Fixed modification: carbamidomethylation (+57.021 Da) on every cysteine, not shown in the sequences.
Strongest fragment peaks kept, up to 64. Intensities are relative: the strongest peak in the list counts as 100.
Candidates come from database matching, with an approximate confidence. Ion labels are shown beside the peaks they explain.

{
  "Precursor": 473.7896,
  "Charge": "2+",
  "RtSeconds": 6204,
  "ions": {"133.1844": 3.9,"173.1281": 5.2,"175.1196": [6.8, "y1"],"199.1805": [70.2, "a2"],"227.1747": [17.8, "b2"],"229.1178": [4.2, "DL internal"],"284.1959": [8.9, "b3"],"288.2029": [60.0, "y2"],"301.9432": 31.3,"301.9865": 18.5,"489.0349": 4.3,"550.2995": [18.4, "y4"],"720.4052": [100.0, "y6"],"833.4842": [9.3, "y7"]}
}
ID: ILGIFDLR
Posterior probability: 99%
PTMs: none; Mass error: -0.1 ppm; Share of listed intensity explained: 82%; Bond coverage: 6 of 7; Precursor neutral mass: 945.565 Da

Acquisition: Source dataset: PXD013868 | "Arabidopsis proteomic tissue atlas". The sample was obtained from Arabidopsis thaliana. Tissues homogenized, trypsin digested; full proteome fractionated by hydrophilic strong anion exchange (24 fractions), phosphopeptides IMAC-enriched and basic RP fractionated; native SEC (Superose 6, 80 fractions); DDA on Q Exactive HF. Conditions of this sample: strain: Columbia-0; genotype: wild type. Cleavage enzyme: trypsin. Spectra were recorded on Q Exactive HF using HCD fragmentation.